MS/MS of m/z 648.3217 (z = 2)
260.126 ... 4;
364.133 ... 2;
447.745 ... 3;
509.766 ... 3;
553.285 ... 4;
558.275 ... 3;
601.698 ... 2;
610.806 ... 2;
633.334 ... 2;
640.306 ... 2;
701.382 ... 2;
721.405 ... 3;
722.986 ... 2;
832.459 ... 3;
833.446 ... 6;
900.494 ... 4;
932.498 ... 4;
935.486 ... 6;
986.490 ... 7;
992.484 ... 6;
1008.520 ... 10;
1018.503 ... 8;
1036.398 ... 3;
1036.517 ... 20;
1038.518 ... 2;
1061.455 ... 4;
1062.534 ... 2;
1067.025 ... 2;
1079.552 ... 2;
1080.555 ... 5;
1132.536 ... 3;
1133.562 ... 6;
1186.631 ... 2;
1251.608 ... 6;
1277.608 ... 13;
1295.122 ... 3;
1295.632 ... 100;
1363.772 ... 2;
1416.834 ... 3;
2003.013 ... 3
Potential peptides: {"YAELRAKCTPSG": "almost certain, 99%"}
Molecular formula: C55H90N16O18S
Theoretical neutral mass: 1294.6340 Da
Cleavages seen: 7 of 11
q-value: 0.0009
Order taken from the database: Y1-E3, L4-R5, A6-K7
Peak annotations:
260.126 ... 4 = y3+;
364.133 ... 2 = ?;
447.745 ... 3 = ?;
509.766 ... 3 = b9-H2O++;
553.285 ... 4 = ?;
558.275 ... 3 = y11-NH3++;
601.698 ... 2 = ?;
610.806 ... 2 = b11++;
633.334 ... 2 = b5+;
640.306 ... 2 = ?;
701.382 ... 2 = ?;
721.405 ... 3 = ?;
722.986 ... 2 = ?;
832.459 ... 3 = b7+;
833.446 ... 6 = ?;
900.494 ... 4 = ?;
932.498 ... 4 = y9+;
935.486 ... 6 = b8+;
986.490 ... 7 = ?;
992.484 ... 6 = ?;
1008.520 ... 10 = a9+;
1018.503 ... 8 = b9-H2O+;
1036.398 ... 3 = ?;
1036.517 ... 20 = b9+;
1038.518 ... 2 = ?;
1061.455 ... 4 = ?;
1062.534 ... 2 = ?;
1067.025 ... 2 = ?;
1079.552 ... 2 = ?;
1080.555 ... 5 = ?;
1132.536 ... 3 = ?;
1133.562 ... 6 = b10+;
1186.631 ... 2 = ?;
1251.608 ... 6 = ?;
1277.608 ... 13 = ?;
1295.122 ... 3 = ?;
1295.632 ... 100 = prec+;
1363.772 ... 2 = ?;
1416.834 ... 3 = ?;
2003.013 ... 3 = ?

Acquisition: The biological material was derived from Mus musculus. No enzymatic digestion preceded the measurement of these peptides. Instrument for these spectra: timsTOF Pro.